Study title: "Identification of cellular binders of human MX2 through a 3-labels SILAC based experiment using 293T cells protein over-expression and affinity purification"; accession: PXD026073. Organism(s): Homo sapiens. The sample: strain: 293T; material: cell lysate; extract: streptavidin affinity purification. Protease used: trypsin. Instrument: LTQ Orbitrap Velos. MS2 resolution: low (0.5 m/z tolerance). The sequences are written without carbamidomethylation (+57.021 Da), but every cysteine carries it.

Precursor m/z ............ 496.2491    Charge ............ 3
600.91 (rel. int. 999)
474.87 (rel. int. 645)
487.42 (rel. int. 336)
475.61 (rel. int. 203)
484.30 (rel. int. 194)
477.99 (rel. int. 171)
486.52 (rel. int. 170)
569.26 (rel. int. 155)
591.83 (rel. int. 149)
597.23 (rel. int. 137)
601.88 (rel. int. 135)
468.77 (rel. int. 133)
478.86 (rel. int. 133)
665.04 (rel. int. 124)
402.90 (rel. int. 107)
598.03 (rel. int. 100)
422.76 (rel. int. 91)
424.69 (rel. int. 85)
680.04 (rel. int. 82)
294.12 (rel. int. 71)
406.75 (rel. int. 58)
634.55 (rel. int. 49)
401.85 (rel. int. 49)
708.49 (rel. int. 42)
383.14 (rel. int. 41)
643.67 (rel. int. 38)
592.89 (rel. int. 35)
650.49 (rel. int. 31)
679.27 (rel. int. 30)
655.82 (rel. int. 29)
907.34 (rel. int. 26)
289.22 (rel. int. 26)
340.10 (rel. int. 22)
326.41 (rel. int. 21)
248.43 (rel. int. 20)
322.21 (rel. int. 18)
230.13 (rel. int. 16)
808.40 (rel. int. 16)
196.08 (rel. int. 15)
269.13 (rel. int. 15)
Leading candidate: ASKPGTHEKQEM[+15.9949]K
Conf.: 0.99
Competing matches: nothing close
Precursor error: +0.6 ppm | Precursor neutral mass: 1485.725 Da
Marked peaks: 294.12 [y2] | 600.91 [y10²⁺] | 665.04 [y11²⁺] | 708.49 [y12²⁺] | 468.77 [b9²⁺] | 597.23 [b11²⁺] | 591.83 [y10-H2O²⁺] | 655.82 [y11-H2O²⁺]